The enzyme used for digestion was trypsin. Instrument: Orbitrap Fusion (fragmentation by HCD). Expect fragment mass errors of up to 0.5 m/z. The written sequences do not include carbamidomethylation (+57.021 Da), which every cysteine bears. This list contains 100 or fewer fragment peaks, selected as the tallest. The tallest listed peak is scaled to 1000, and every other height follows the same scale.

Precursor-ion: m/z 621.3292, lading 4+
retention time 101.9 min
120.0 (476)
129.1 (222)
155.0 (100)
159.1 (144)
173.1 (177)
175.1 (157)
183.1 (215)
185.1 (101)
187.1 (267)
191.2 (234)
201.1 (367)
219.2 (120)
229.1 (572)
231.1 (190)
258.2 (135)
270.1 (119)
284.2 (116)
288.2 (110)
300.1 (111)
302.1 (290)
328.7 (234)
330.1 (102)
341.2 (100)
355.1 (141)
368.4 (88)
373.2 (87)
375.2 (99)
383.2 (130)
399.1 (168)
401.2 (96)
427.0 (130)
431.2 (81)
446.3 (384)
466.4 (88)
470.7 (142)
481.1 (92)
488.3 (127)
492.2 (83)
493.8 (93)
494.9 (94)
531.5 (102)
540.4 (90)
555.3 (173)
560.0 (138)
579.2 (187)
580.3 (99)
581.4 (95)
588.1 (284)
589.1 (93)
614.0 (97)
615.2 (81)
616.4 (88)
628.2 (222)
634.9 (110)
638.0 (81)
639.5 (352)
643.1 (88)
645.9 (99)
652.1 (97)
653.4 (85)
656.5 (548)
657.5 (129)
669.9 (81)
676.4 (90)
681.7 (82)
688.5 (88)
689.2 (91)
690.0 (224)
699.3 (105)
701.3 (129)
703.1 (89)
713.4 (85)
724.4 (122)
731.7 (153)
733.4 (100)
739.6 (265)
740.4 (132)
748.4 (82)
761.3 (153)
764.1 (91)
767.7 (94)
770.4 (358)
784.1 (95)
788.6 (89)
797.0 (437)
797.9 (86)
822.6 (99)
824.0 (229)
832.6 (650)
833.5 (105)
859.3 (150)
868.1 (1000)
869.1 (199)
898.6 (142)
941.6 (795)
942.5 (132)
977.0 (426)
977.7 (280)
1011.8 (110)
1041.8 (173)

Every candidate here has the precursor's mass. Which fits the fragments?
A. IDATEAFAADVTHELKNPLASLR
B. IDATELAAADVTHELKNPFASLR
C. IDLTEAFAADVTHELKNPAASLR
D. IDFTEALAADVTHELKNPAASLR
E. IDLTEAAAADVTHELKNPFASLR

Answer: A

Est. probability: 0.99
Annotated peaks:
m/z 120.0: immonium F
m/z 175.1: y1
m/z 201.1: a2
m/z 229.1: b2
m/z 288.2: y2
m/z 300.1: b3
m/z 375.2: y3
m/z 383.2: b4-H2O
m/z 401.2: b4
m/z 446.3: y4
m/z 639.5: y11^2
m/z 656.5: y6
m/z 657.5: y6 isotope
m/z 690.0: y12^2
m/z 739.6: y13^2
m/z 748.4: b7
m/z 770.4: y7
m/z 797.0: y14^2
m/z 832.6: y15^2
m/z 868.1: y16^2
m/z 898.6: y8
m/z 941.6: y17^2
m/z 977.0: y18^2
m/z 1011.8: y9
m/z 1041.8: y19^2